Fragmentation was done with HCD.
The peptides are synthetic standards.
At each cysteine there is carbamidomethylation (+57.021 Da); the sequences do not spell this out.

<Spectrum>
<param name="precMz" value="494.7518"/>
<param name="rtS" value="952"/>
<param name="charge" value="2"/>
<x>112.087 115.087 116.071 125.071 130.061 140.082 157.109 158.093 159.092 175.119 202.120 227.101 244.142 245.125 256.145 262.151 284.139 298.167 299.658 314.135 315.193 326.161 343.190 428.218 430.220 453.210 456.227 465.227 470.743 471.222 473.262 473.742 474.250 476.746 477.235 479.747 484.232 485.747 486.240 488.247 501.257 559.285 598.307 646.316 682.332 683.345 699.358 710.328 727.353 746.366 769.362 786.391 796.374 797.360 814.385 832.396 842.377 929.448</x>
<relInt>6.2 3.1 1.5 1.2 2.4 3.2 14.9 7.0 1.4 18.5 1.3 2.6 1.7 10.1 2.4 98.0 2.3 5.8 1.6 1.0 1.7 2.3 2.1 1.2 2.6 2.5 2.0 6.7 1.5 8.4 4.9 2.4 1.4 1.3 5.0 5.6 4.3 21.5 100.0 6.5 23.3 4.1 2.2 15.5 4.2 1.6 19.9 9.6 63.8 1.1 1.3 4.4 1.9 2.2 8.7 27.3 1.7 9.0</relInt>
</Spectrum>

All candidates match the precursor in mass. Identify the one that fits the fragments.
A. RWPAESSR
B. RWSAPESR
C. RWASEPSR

B

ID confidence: 99%
Fragment ions:
175.119  y1
262.151  y2
488.247  y4
559.285  y5
646.316  y6
832.396  y7
343.190  b2
430.220  b3
501.257  b4
598.307  b5
299.658  b5 2+
727.353  b6
814.385  b7
157.109  y1-H2O
158.093  y1-NH3
244.142  y2-H2O
245.125  y2-NH3
471.222  y4-NH3
326.161  b2-NH3
484.232  b4-NH3
710.328  b6-NH3
796.374  b7-H2O
797.360  b7-NH3
315.193  a2
473.262  a4
699.358  a6
786.391  a7
485.747  parent-H2O 2+
486.240  parent-NH3 2+
227.101  internal PE
314.135  internal PES
112.087  imm R-NH3
159.092  imm W